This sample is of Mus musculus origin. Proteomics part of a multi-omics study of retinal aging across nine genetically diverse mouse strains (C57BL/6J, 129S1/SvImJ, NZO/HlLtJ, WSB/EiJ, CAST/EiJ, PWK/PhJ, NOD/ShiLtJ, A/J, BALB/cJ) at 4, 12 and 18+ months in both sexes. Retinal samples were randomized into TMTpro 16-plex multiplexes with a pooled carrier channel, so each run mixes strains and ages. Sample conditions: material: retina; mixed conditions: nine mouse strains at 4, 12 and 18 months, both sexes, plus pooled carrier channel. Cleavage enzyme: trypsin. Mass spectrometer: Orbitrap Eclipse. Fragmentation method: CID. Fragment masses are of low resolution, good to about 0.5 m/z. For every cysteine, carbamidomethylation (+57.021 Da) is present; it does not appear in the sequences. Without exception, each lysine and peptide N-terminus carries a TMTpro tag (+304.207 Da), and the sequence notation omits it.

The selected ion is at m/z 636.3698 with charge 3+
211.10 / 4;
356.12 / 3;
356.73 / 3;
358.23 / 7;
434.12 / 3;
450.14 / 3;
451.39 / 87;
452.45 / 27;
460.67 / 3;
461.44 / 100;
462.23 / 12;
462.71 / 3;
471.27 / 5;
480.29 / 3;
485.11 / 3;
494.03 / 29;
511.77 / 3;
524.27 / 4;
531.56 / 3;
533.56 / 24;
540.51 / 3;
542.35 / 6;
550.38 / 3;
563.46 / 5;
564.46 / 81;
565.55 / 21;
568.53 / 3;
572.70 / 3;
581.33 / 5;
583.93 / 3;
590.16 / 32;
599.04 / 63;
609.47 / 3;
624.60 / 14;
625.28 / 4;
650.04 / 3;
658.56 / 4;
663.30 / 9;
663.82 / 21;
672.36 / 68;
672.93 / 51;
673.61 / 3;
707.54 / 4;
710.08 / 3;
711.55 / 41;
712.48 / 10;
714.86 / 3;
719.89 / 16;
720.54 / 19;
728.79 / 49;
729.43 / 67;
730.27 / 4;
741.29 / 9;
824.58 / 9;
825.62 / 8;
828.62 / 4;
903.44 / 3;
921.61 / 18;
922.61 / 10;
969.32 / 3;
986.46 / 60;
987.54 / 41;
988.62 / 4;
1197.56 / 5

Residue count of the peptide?
Residues: 11.

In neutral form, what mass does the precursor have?
Computed: 1906.088 Da. Method: (m/z − 1.00728) × 3.

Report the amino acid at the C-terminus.
Lysine (K).

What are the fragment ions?
451.39 [y1] | 452.45 [y1 isotope] | 461.44 [y5 2+] | 494.03 [b6 2+] | 533.56 [b7-H2O 2+] | 540.51 [y7 2+] | 542.35 [b7 2+] | 563.46 [b2-H2O] | 564.46 [y2] | 565.55 [y2 isotope] | 581.33 [b2] | 583.93 [y8 2+] | 590.16 [b8-H2O 2+] | 599.04 [b8 2+] | 663.82 [y9 2+ or b9-H2O 2+] | 672.36 [b9 2+] | 711.55 [y3] | 712.48 [y3 isotope] | 719.89 [b10-H2O 2+] | 728.79 [b10 2+] | 824.58 [y4] | 828.62 [b4] | 921.61 [y5] | 922.61 [y5 isotope] | 986.46 [b6] | 987.54 [b6 isotope]

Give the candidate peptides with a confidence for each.
  LYCSGTPLFLK - 99%

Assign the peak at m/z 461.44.
The peak at m/z 461.44 is assigned to y5 2+, which represents the last 5 residues (PLFLK), charge 2+.

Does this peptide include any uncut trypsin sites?
No.

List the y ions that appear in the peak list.
y1, y2, y3, y4, y5, y7 and y8.

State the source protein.
Retinal-specific phospholipid-transporting ATPase ABCA4 (Abca4, O35600), residues 1138 to 1148.